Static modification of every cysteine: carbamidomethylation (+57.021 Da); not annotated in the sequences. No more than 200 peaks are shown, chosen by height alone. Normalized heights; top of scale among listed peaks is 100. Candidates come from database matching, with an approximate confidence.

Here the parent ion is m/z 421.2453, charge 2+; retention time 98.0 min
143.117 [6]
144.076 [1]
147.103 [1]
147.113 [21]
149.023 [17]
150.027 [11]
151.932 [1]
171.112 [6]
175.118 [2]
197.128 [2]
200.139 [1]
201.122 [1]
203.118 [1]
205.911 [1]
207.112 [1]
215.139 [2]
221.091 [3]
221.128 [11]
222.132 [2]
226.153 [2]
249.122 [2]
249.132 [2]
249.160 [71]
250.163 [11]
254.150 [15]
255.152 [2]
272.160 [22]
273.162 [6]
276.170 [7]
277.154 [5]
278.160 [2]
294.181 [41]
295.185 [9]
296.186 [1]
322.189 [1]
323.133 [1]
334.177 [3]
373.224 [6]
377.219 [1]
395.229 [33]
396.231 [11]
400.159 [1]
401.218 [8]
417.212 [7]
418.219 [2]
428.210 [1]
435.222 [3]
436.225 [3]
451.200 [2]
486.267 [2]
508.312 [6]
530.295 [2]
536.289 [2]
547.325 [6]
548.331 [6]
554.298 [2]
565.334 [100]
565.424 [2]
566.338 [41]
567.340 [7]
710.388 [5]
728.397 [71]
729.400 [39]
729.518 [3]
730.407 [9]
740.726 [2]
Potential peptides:
  LYGLTFK, probability 0.99
PTMs: none
Chemical formula: C42H64N8O10
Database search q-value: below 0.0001
Precursor neutral mass: 840.476 Da
Order taken from the database: none
Fragment matches: y1 147.11, y2 294.18, y3 395.23, y4 508.31, y5 565.33, y6 728.40, b2 277.15, b3 334.18, y2-H2O 276.17, y3-H2O 377.22, y5-H2O 547.33, y6-H2O 710.39, b5-H2O 530.30, a2 249.16, internal-GL-CO 143.12, internal-GL 171.11, internal-LT-H2O 197.13, internal-LT 215.14, internal-YG 221.09, internal-TF-CO 221.13, internal-TF 249.12, internal-GLT-H2O 254.15, internal-GLT 272.16, internal-YGLT 435.22, internal-TF-CO iso1 222.13, a2 iso1 250.16, internal-GLT-H2O iso1 255.15, internal-GLT iso1 273.16, b2 iso1 278.16, y2 iso1 295.19, y2 iso2 296.19, y3 iso1 396.23, y5 iso1 566.34, y5 iso2 567.34, y6 iso1 729.40, y6 iso2 730.41

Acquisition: Sample conditions: organism: Bdellovibrio bacteriovorus; material: cells; extract: whole cell extract; method: Q Exactive, HCD, 120 min gradient. Proteolytic enzyme: trypsin. Fragmentation | HCD.